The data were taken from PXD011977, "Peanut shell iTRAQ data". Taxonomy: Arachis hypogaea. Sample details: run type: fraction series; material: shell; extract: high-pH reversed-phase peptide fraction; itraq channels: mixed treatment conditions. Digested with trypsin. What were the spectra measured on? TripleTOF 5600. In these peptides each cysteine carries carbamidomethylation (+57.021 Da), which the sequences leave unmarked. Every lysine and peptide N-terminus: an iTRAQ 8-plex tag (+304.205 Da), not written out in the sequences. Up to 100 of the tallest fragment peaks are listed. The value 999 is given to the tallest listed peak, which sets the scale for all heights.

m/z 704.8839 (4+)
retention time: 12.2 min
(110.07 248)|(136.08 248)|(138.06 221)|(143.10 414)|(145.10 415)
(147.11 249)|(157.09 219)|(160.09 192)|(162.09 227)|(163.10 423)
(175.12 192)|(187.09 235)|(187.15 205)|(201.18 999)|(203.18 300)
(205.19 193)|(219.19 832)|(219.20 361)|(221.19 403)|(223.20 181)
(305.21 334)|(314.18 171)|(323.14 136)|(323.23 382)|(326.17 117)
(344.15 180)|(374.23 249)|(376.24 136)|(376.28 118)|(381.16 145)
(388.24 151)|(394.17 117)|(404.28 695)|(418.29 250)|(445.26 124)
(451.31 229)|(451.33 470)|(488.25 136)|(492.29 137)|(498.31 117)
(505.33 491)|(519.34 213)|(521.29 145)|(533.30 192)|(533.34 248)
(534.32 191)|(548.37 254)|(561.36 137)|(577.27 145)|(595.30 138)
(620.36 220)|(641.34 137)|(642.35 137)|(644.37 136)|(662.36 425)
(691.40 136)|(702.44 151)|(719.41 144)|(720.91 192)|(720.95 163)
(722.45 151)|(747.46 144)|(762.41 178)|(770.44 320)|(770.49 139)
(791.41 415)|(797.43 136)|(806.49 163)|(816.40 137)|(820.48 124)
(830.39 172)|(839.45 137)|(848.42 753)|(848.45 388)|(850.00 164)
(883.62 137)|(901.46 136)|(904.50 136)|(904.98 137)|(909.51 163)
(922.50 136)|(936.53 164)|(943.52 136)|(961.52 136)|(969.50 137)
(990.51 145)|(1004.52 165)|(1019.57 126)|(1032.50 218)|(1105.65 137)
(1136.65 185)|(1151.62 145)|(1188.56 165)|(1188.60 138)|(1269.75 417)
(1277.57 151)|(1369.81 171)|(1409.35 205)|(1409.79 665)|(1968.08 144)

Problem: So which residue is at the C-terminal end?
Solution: That is lysine (K).

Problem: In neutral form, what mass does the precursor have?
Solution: 2815.506 Da, which is the difference m/z − 1.00728 multiplied by 4.

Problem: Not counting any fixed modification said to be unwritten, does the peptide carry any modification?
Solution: Nope.

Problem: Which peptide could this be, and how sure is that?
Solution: VEEEGPSSSAVAVEEEKK
Assignment confidence: 99%

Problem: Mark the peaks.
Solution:
451.33: y1
883.62: y2
1369.81: y6
936.53: y12 2+
404.28: b1
662.36: b3
791.41: b4
848.42: b5
1032.50: b7
498.31: y3-NH3 2+
1188.56: b9-H2O
376.28: a1
505.33: a2
1004.52: a7

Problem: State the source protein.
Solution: Patellin-3 (Ahy_A03g015856, A0A445E1H1), residues 250 to 267.

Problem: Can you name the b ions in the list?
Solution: b1, b3, b4, b5 and b7.

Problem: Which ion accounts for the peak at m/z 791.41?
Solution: m/z 791.41 is b4: the first 4 residues (VEEE), charge 1+.